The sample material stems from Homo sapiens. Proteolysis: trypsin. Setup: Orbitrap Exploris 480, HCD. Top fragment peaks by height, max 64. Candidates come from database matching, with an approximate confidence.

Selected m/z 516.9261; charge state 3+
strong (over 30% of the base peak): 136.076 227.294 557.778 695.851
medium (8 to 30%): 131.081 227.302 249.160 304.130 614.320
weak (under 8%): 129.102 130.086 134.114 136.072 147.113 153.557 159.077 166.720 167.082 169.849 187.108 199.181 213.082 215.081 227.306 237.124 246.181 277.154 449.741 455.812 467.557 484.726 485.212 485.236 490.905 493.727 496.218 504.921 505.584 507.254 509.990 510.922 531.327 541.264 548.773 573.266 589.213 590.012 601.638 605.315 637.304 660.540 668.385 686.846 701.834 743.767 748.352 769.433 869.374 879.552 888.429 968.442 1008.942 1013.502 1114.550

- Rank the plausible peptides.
  GTYLTDETHREVK (confidence 0.99)

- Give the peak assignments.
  {"y1": 147.113, "y2": 246.181, "y4": 531.327, "y5": 668.385, "y6": 769.433, "y7^2+": 449.741, "y8": 1013.502, "y8^2+": 507.254, "y9": 1114.550, "y9^2+": 557.778, "y10^2+": 614.320, "y11^2+": 695.851, "b2": 159.077, "b12^2+": 701.834, "y1-H2O": 129.102, "y1-NH3": 130.086, "y9-H2O^2+": 548.773, "y10-H2O^2+": 605.315, "y11-H2O^2+": 686.846, "b3-H2O": 304.130, "a2": 131.081, "parent-H2O^3+": 510.922, "int. YL-CO": 249.160, "int. YL": 277.154, "imm. Y": 136.076}

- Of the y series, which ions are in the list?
  y1, y2, y4, y5, y6, y7, y8, y9, y10 and y11.

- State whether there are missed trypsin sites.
  1, on the C-terminal side of R10.

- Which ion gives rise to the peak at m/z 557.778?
  m/z 557.778 is due to y9^2+, that is, the last 9 residues (TDETHREVK), charge 2+.

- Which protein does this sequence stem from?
  Membrane cofactor protein (CD46, P15529), residues 376 to 388.